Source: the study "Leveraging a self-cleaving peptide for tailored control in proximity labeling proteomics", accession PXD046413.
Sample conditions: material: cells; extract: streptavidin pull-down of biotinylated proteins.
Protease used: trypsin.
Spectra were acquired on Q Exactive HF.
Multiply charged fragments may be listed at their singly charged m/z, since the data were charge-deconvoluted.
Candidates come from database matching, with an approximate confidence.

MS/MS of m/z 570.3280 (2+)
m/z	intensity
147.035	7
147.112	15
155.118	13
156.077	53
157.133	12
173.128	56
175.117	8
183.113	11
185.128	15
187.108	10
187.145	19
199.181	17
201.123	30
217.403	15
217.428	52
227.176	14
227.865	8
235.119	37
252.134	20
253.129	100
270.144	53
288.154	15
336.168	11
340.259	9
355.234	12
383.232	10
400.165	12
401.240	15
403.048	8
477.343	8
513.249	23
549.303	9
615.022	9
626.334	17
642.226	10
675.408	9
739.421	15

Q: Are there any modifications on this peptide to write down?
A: Yes. What should be reported: oxidation on M8.

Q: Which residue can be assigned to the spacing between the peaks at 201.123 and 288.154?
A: Gap 87.031: serine (S), residue mass 87.032.

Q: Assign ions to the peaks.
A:
y1+: 156.077
y2+: 253.129
y3+: 400.165
y4+: 513.249
y5+: 626.334
y6+: 739.421
b2+: 201.123
b3+: 288.154
b4+: 401.240
y2-H2O+: 235.119
y3-CH4SO+: 336.168
b2-H2O+: 183.113
b3-H2O+: 270.144
b4-H2O+: 383.232
a2+: 173.128
internal-LI-CO: 199.181
internal-LI: 227.176
internal-LII: 340.259

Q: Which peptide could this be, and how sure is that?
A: LSSLIILM(ox)PH 0.99

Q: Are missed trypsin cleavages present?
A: Count: 0.

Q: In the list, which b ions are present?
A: b2, b3 and b4.

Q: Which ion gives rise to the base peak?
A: mz=253.129; ion=y2+; description=the last 2 residues (PH), charge 1+

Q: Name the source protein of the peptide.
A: Serpin H1 (SERPINH1, P50454), residues 264 to 273.